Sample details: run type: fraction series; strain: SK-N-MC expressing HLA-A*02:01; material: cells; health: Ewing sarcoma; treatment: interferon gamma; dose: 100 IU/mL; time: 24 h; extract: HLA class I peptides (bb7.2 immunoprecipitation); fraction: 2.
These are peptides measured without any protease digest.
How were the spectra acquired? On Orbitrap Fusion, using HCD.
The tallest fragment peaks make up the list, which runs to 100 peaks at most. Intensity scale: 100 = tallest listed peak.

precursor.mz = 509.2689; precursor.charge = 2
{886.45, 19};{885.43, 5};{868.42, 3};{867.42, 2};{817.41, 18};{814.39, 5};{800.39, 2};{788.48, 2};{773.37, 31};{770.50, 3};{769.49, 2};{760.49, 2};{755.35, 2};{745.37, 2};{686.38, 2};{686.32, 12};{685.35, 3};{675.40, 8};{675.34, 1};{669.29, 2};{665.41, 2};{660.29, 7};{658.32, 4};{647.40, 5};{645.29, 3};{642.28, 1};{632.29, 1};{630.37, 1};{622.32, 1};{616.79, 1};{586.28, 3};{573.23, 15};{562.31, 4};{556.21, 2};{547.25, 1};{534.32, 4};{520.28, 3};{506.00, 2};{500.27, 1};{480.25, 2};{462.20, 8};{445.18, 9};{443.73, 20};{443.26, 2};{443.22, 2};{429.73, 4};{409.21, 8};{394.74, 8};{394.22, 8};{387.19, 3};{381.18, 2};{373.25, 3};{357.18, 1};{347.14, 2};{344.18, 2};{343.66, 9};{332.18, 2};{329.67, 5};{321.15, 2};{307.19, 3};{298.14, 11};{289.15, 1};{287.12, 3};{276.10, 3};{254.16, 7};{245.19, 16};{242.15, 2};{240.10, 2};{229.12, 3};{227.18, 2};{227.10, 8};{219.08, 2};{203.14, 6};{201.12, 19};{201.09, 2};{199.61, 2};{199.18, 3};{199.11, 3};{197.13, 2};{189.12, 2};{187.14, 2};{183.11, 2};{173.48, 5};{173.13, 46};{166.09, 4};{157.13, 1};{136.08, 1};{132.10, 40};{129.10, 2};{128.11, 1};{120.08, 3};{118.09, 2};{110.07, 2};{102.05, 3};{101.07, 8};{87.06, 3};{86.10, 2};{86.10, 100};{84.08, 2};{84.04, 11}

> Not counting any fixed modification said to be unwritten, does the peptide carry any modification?
Yes, namely oxidation on M6.

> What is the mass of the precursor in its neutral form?
Multiplying (m/z − 1.00728) by 2 gives a neutral mass of 1016.523 Da.

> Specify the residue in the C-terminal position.
Residue: leucine or isoleucine (L/I).

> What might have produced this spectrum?
SLPEAM[Oxidation]QLL
How sure: 0.99
Next best: none

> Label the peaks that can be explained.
{"84.04": "E-H2O immonium", "86.10": "L/I immonium", "101.07": "Q immonium", "102.05": "E immonium", "132.10": "y1+", "173.13": "a2+", "183.11": "b2-H2O+", "199.11": "int(PE-CO)", "201.09": "int(EA)", "201.12": "b2+", "219.08": "int(AM[Oxidation])", "227.10": "int(PE)", "227.18": "y2-H2O+", "242.15": "int(QL)", "245.19": "y2+", "276.10": "int(M[Oxidation]Q)", "298.14": "int(PEA)", "347.14": "int(AM[Oxidation]Q)", "373.25": "y3+", "409.21": "b4-H2O+", "445.18": "int(PEAM[Oxidation])", "480.25": "b5-H2O+", "520.28": "y4+", "573.23": "int(PEAM[Oxidation]Q)", "645.29": "b6+", "686.32": "int(PEAM[Oxidation]QL)", "755.35": "b7-H2O+", "800.39": "y7-NH3+", "817.41": "y7+", "868.42": "b8-H2O+"}
Further peaks fit a co-eluting peptide: SLQQEVEAL [z=2] - y2+ 203.14, y3+ 332.18, b5+ 586.28, b6+ 685.35, b7+ 814.39, b8+ 885.43